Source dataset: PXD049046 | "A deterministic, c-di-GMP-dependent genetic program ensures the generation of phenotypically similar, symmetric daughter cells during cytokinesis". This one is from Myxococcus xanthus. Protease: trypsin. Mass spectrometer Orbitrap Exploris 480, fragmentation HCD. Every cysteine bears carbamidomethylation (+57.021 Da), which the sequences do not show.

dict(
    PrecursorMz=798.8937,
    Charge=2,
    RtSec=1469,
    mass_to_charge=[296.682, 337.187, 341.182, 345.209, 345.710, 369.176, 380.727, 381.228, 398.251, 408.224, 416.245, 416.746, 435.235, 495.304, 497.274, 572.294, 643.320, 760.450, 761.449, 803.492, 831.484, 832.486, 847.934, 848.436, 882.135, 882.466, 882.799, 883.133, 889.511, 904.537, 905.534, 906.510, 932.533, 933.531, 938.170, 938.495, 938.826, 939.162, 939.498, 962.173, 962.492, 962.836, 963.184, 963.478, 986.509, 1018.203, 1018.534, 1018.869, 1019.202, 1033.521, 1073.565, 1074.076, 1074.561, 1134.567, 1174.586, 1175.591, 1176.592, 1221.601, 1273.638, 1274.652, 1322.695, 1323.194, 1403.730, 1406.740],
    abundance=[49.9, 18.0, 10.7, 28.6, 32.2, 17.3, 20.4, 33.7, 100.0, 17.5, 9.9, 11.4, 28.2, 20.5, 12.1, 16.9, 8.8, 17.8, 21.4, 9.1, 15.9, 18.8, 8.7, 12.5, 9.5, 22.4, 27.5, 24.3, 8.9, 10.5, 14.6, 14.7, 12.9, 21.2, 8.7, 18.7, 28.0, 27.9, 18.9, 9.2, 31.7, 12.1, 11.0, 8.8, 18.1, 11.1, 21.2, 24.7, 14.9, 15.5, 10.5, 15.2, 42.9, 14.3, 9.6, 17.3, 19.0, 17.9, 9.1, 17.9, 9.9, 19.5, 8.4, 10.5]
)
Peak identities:
| m/z | ion |
|---|---|
| 962.492 | y7 |
| 435.235 | y3 |
| 1221.601 | y10 |
| 572.294 | y4 |
| 1033.521 | y8 |
| 1134.567 | y9 |
Putative peptide: DLFSTAYQVHPYR
Reliability: 90%
Alternative assignments: n/a
Modifications: none
Theoretical neutral mass: 1595.7732 Da
Precursor error: -0.2 ppm
Intensity explained: 10%
Backbone bonds with an ion: 6 of 12
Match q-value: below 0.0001
Neutral mass: 1595.773 Da